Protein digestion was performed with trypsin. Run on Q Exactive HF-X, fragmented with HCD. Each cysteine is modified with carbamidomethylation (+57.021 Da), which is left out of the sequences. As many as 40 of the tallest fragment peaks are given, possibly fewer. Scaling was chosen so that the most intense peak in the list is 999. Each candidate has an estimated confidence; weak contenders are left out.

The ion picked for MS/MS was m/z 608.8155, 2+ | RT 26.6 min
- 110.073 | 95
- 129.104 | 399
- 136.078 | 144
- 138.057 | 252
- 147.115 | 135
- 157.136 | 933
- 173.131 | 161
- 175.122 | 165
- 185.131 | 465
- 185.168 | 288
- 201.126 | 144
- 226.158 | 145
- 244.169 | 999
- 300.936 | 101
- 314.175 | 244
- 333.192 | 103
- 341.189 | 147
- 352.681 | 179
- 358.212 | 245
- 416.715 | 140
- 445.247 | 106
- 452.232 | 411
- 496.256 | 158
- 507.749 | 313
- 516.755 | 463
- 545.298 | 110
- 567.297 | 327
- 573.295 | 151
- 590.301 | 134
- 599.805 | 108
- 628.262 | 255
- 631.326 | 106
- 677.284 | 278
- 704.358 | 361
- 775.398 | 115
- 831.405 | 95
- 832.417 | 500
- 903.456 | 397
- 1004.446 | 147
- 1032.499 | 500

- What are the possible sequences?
  AIEAGAHAYASR
Chance of being right: 0.99
Other possibilities: none

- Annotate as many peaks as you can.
  y1 +R at 175.12, y3 +AS at 333.19, y4 +Y at 496.26, y5 +A at 567.30, y6 +H at 704.36, y6 2+ at 352.68, y7 +A at 775.40, y8 +G at 832.42, y8 2+ at 416.72, y9 +A at 903.46, y9 2+ at 452.23, y10 +E at 1032.50, y10 2+ at 516.76, y11 2+ +I at 573.30, b2 +AI at 185.13, b3 +E at 314.18, y10-H2O 2+ at 507.75, a2 at 157.14, p-H2O 2+ at 599.81, Imm-H at 110.07, Imm-Y at 136.08